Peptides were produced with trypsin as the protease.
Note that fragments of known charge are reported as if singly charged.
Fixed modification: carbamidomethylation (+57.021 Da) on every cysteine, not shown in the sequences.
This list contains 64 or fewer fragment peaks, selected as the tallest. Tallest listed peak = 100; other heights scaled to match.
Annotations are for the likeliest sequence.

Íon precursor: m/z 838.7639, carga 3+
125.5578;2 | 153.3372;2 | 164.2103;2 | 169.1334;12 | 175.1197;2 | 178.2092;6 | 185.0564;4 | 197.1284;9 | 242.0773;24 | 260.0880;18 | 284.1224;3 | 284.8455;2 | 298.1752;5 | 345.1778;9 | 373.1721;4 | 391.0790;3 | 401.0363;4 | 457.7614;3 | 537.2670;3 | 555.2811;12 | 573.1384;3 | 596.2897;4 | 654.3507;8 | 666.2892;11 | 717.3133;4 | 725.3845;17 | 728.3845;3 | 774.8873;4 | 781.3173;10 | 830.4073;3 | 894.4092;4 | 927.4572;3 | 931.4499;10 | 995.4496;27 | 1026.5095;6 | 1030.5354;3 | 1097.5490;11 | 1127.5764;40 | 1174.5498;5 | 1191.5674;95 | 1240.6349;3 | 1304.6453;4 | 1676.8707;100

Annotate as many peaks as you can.
169.1334 internal PV-CO, 175.1197 y1, 185.0564 b2-H2O, 197.1284 internal PV, 242.0773 b3-H2O, 260.0880 b3, 284.1224 internal PEG, 298.1752 internal PVT, 345.1778 a4, 373.1721 b4, 555.2811 internal PEGSLA, 596.2897 y10++, 666.2892 y5, 717.3133 y6-CH4SO, 781.3173 y6, 830.4073 y7-CH4SO, 894.4092 y7, 931.4499 y8-CH4SO, 995.4496 y8, 1026.5095 b11, 1097.5490 b12, 1127.5764 y10-CH4SO, 1174.5498 y10-NH3, 1191.5674 y10, 1304.6453 y11

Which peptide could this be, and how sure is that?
{"DSGLPEGSLAVAILPVTLDTEM(+15.99)NR": "99%"}

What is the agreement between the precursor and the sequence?
The theoretical value, m/z 838.7634, yields a relative error of +0.6 ppm.

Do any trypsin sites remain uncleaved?
It has none.

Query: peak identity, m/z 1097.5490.
That peak, m/z 1097.5490, is b12: the first 12 residues (DSGLPEGSLAVA), charge 1+.